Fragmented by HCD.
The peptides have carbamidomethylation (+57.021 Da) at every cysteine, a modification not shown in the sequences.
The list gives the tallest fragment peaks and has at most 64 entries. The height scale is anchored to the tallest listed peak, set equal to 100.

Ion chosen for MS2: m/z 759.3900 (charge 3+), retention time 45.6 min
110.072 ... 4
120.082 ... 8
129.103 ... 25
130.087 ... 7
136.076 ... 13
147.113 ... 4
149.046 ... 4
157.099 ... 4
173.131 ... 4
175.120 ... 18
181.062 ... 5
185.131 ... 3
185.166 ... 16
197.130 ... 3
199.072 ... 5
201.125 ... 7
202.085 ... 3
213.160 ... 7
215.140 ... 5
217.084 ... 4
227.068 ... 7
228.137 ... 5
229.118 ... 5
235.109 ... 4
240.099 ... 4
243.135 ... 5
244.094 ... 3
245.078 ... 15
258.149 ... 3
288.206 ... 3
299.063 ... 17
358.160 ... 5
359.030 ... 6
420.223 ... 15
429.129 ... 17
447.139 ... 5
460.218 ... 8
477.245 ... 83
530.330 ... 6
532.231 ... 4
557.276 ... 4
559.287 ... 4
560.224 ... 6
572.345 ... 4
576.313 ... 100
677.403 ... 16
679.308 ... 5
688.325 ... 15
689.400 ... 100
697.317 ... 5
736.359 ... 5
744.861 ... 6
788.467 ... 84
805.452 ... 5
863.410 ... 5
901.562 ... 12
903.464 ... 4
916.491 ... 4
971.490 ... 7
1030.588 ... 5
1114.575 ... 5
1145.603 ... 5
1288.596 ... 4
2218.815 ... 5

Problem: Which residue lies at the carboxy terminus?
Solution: R = arginine.

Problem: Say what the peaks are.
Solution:
ion	m/z
y1	175.120
y4	420.223
y5	477.245
y6	576.313
y7	689.400
y8	788.467
y9	901.562
y10	1030.588
b2	245.078
b4	447.139
b5	560.224
b6	688.325
b13++	744.861
y5-NH3	460.218
y6-NH3	559.287
b2-H2O	227.068
b4-H2O	429.129
b10-H2O++	557.276
b12-H2O++	679.308
a2	217.084
a5	532.231
int(VG-CO)	129.103
int(VG)	157.099
int(IV-CO)	185.166
int(DL-CO)	201.125
int(GGS)	202.085
int(IV)	213.160
int(EI-CO)	215.140
int(DL)	229.118
int(EI)	243.135
int(IDE)	358.160

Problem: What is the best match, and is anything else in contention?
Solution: EDSDLKKSDIDEIVLVGGSTR
Confidence: 90%

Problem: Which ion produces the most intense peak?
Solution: m/z 689.400 = y7; the last 7 residues (LVGGSTR), charge 1+.

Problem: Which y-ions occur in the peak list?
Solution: y1, y4, y5, y6, y7, y8, y9 and y10.

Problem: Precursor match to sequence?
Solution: Calculated m/z: 759.3921; error: -2.7 ppm.